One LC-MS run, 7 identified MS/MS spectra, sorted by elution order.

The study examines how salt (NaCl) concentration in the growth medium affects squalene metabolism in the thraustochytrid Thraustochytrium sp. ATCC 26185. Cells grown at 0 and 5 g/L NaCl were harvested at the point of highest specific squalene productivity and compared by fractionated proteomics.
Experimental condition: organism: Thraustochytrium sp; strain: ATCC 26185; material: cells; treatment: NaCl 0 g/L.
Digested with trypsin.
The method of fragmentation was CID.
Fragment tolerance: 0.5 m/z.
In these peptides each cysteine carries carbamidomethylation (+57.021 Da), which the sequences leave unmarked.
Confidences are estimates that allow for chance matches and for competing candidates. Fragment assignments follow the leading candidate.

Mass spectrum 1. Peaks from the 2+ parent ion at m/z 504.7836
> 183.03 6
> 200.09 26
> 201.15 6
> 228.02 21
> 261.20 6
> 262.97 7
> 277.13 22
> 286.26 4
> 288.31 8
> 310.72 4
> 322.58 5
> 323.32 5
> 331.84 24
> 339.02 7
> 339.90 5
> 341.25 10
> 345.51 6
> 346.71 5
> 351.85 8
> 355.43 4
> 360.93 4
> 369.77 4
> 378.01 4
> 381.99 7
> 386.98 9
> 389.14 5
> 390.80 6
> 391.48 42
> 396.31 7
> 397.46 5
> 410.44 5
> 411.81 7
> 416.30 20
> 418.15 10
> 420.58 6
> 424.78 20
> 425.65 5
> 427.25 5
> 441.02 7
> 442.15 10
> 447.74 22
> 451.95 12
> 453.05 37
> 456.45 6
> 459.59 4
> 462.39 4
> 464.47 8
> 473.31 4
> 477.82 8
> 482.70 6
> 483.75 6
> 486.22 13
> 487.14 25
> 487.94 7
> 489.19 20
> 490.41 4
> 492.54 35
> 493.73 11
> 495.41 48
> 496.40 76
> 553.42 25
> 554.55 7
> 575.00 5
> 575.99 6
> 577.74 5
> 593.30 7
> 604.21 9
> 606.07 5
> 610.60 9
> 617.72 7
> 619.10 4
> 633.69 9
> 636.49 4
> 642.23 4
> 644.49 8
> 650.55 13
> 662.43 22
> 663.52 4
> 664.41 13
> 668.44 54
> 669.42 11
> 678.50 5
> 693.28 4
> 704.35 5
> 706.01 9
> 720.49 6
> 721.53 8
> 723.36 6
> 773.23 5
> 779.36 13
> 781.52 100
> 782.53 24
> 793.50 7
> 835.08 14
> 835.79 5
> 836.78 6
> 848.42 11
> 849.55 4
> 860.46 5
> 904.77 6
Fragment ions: 288.31 (y2 +LR), 416.30 (y4 +AG), 553.42 (y5 +H), 668.44 (y6 +D), 781.52 (y7 +L), 391.48 (y7++), 447.74 (y8++ +I), 341.25 (b3 +NIL), 593.30 (b5 +DH), 664.41 (b6 +A), 323.32 (b3-H2O), 495.41 (precursor-H2O++), 554.55 (y5 iso1), 669.42 (y6 iso1), 782.53 (y7 iso1)
Best match: NILDHAGLR, near certain

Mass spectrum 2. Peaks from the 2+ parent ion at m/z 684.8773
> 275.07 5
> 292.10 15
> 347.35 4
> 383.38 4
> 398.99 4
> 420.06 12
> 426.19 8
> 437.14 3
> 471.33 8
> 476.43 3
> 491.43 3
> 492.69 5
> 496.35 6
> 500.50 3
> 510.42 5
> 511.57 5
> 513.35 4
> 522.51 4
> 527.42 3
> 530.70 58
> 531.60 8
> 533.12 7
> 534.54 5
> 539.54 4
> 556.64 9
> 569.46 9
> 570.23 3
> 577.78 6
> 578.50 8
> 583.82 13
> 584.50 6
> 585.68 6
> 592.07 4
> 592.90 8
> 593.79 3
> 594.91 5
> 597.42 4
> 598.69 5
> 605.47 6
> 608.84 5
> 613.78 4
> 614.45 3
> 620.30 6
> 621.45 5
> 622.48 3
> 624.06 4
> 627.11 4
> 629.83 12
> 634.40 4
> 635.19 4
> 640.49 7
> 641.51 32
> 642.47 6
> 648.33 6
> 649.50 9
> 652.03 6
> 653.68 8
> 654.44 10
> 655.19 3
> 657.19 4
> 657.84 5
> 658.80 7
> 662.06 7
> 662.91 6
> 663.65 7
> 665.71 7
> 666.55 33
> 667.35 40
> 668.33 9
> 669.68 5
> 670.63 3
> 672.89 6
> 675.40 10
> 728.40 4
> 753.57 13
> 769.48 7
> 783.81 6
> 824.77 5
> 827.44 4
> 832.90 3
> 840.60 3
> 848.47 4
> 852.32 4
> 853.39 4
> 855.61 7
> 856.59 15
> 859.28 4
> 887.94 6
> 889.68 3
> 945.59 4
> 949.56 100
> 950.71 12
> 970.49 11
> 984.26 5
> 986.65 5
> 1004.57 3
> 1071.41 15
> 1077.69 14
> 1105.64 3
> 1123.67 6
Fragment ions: 496.35 (y4), 753.57 (y7 +GSI), 949.56 (y9 +PV), 1077.69 (y10 +Q), 292.10 (b2 +YQ), 420.06 (b3 +Q), 986.65 (b9), 1123.67 (b10 +H), 275.07 (b2-NH3), 1105.64 (b10-H2O), 950.71 (y9 iso1)
Best match: YQQPVGSILHAR, near certain

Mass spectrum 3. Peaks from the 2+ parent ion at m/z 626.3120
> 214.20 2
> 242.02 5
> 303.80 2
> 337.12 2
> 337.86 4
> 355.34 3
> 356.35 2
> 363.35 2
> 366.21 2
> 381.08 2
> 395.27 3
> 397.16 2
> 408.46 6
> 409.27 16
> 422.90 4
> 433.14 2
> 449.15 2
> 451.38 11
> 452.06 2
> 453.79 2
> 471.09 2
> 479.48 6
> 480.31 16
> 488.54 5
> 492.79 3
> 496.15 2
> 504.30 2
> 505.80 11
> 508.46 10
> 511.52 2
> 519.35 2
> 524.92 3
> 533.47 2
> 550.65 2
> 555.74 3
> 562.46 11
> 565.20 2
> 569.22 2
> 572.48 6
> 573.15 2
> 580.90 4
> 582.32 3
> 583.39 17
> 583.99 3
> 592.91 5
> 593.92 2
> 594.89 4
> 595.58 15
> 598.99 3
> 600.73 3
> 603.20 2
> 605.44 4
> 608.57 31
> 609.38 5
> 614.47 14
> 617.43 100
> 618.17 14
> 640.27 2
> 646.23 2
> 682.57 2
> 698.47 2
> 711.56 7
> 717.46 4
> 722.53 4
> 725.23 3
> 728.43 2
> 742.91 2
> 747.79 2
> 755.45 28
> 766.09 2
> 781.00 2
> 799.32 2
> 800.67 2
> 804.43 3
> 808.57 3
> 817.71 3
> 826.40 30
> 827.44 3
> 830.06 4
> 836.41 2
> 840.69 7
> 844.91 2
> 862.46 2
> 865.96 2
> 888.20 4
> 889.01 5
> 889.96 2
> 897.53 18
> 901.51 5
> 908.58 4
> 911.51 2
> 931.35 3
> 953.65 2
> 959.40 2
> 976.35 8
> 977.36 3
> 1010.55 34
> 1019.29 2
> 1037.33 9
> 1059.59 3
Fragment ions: 451.38 (y3 +FER), 508.46 (y4 +G), 595.58 (y5 +S), 755.45 (y6 +C), 826.40 (y7 +A), 897.53 (y8 +A), 1010.55 (y9 +L), 505.80 (y9++), 562.46 (y10++ +I), 355.34 (b3 +QIL), 408.46 (b4-H2O), 409.27 (b4-NH3), 479.48 (b5-H2O), 480.31 (b5-NH3), 1059.59 (b10-H2O), 617.43 (precursor-H2O++), 827.44 (y7 iso1)
Best match: QILAACSGFER, near certain

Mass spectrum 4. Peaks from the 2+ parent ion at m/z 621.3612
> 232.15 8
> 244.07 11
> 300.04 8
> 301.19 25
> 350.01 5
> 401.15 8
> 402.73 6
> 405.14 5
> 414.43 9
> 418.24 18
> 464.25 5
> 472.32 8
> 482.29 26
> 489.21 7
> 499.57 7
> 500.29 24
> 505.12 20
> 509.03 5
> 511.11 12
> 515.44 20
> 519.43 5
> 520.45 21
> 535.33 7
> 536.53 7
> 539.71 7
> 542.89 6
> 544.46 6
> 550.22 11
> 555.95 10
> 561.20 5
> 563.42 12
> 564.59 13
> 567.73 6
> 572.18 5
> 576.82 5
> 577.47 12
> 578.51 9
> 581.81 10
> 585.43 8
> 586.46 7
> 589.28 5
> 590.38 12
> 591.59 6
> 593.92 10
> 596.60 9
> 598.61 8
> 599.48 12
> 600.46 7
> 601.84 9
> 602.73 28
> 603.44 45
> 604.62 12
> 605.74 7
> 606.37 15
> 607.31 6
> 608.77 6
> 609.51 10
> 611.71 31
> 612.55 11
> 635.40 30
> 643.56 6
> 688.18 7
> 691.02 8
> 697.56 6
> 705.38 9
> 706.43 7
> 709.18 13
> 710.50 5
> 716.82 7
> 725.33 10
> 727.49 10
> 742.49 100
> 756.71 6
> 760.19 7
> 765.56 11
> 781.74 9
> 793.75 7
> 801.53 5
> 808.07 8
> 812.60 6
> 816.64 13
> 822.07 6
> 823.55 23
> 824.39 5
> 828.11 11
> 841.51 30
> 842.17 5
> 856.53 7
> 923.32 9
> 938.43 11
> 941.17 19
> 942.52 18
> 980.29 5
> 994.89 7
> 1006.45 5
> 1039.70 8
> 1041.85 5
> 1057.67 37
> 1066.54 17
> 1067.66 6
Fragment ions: 244.07 (y2 +PK), 301.19 (y3 +G), 414.43 (y4 +L), 515.44 (y5 +T), 742.49 (y7 +QV), 841.51 (y8 +V), 942.52 (y9 +T), 1057.67 (y10 +D), 401.15 (b4), 500.29 (b5 +V), 727.49 (b7 +QV), 823.55 (y8-H2O), 482.29 (b5-H2O), 472.32 (a5), 824.39 (y8-H2O iso1)
Best match: LADTVQVTLGPK, near certain

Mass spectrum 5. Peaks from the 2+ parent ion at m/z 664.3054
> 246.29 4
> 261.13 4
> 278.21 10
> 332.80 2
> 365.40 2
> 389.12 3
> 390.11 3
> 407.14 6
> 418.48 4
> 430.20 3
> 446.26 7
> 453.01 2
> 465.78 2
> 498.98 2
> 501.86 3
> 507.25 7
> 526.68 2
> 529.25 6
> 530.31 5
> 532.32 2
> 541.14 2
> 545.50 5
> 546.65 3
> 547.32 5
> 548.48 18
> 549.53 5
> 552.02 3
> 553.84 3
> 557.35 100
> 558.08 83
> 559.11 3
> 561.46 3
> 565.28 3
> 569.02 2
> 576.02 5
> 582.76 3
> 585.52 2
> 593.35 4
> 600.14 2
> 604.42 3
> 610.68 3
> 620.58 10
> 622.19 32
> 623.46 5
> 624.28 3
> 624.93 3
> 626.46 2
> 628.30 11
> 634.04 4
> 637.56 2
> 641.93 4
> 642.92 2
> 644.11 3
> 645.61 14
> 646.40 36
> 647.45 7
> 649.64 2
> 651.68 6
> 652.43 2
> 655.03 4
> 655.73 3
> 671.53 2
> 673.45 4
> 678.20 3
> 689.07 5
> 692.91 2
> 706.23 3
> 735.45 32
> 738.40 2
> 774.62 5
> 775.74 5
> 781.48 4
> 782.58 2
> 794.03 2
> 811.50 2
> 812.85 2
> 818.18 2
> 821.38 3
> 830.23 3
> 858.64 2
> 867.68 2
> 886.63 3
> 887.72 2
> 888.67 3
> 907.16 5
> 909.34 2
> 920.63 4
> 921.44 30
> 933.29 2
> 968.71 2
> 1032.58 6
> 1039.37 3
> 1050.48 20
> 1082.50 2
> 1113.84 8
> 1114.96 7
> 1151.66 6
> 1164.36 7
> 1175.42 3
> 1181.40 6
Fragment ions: 246.29 (y2 +VK), 507.25 (y4 +M[Oxidation]N), 622.19 (y5 +D), 735.45 (y6 +L), 921.44 (y7 +W), 1050.48 (y8 +E), 278.21 (b2 +YN), 407.14 (b3 +E), 593.35 (b4 +W), 706.23 (b5 +L), 821.38 (b6 +D), 1082.50 (b8 +M[Oxidation]N), 1181.40 (b9 +V), 261.13 (b2-NH3), 389.12 (b3-H2O), 565.28 (a4)
Best match: YNEWLDM[Oxidation]NVK, near certain

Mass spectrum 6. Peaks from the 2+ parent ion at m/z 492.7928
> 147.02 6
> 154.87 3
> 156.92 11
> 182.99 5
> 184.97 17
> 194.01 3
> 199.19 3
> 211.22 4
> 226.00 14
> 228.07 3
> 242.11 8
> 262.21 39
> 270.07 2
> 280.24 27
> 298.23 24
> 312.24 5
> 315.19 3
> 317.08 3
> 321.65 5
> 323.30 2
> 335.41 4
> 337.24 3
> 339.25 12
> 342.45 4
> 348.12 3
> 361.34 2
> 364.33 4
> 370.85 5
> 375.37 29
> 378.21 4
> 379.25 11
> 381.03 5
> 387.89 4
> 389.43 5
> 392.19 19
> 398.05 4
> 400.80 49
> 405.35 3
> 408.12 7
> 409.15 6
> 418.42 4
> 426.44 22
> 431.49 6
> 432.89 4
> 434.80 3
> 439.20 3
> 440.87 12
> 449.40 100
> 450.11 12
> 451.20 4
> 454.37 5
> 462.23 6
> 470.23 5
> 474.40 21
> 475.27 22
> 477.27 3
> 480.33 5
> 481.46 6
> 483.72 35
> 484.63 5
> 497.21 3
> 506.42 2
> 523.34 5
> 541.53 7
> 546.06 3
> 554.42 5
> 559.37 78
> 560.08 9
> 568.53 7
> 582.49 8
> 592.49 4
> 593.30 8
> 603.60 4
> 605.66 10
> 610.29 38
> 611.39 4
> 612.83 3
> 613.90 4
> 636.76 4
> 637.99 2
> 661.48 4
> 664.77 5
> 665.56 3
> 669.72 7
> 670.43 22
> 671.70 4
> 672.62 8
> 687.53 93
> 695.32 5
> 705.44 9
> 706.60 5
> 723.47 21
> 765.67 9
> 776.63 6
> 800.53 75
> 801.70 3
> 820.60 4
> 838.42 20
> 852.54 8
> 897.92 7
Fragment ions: 147.02 (y1 +K), 262.21 (y2 +D), 375.37 (y3 +L), 559.37 (y5 +AI), 687.53 (y6 +Q), 800.53 (y7 +L), 400.80 (y7++), 449.40 (y8++ +P), 184.97 (b2 +SP), 298.23 (b3 +L), 426.44 (b4 +Q), 610.29 (b6 +AI), 723.47 (b7 +L), 838.42 (b8 +D), 670.43 (y6-NH3), 480.33 (b5-NH3), 705.44 (b7-H2O), 280.24 (b3-H2O or y5++), 483.72 (precursor-H2O++), 611.39 (b6 iso1), 801.70 (y7 iso1)
Best match: SPLQAILDK, near certain

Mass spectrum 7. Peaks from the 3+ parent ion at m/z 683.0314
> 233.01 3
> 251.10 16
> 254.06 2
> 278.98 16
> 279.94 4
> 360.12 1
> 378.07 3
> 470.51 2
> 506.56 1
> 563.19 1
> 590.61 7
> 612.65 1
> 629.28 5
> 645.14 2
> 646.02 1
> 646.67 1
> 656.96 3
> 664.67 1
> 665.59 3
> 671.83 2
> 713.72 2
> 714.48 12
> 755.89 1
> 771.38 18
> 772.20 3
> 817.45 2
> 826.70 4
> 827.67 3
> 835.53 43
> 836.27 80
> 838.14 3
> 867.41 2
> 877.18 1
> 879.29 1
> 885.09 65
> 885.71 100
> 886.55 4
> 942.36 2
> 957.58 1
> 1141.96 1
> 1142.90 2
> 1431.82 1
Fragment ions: 629.28 (y11++), 713.72 (y13++ +AV), 771.38 (y14++ +N), 835.53 (y15++ +E), 885.09 (y16++ +V), 590.61 (y16+++), 278.98 (b2 +DY), 378.07 (b3 +V), 251.10 (a2)
Best match: DYVENAVDILSDTIVRPK, very likely